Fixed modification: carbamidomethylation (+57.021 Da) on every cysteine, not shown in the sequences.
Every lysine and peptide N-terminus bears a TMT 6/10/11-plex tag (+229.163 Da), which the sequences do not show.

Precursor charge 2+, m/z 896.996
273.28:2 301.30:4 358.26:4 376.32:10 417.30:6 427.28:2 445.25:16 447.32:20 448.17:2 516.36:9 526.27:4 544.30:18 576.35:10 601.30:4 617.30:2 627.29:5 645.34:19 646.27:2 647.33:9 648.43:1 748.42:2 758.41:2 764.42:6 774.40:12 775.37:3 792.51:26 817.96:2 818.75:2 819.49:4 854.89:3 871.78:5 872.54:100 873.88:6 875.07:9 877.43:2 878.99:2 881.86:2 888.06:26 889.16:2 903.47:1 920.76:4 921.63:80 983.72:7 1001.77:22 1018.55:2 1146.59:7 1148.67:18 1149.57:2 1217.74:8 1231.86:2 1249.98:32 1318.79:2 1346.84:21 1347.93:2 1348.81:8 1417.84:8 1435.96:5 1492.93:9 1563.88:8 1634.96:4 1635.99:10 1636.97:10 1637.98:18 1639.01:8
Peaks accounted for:
- 376.32: y1+
- 447.32: y2+
- 576.35: y3+
- 647.33: y4+
- 872.54: y6+
- 1001.77: y7+
- 1148.67: y8+
- 1249.98: y9+
- 1348.81: y10+
- 1435.96: y11+
- 1492.93: y12+
- 301.30: b1+
- 445.25: b3+
- 544.30: b4+
- 645.34: b5+
- 792.51: b6+
- 921.63: b7+
- 1018.55: b8+
- 1146.59: b9+
- 1217.74: b10+
- 1346.84: b11+
- 1417.84: b12+
- 983.72: y7-H2O+
- 427.28: b3-H2O+
- 526.27: b4-H2O+
- 627.29: b5-H2O+
- 774.40: b6-H2O+
- 273.28: a1+
- 417.30: a3+
- 516.36: a4+
- 764.42: a6+
- 888.06: prec-H2O++
- 448.17: y2+ iso1
- 646.27: b5+ iso1
- 648.43: y4+ iso1
- 1149.57: y8+ iso1
- 1347.93: b11+ iso1
Best match: AGSVTFEPQAEAK
Conf.: 0.99
Alternatives: nothing close
Molecular formula: C74[13C]8H131N17[15N]2O25
Intensity explained: 81%
Bonds covered: 12 of 12
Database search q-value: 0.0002
From protein: formate--tetrahydrofolate ligase (PAPYR_5307, A0ABQ8UMU2)
Location: 540-552
Taxon: Paratrimastix pyriformis

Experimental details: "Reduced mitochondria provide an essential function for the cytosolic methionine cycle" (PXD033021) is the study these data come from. The sample material stems from Paratrimastix pyriformis. Recorded for this sample: material: cells; tmt channels: differential centrifugation subcellular fractions (LOPIT). The proteins were cleaved with trypsin. How were the spectra acquired? On Orbitrap Fusion, using CID. The fragment scans are low resolution (about ±0.5 m/z).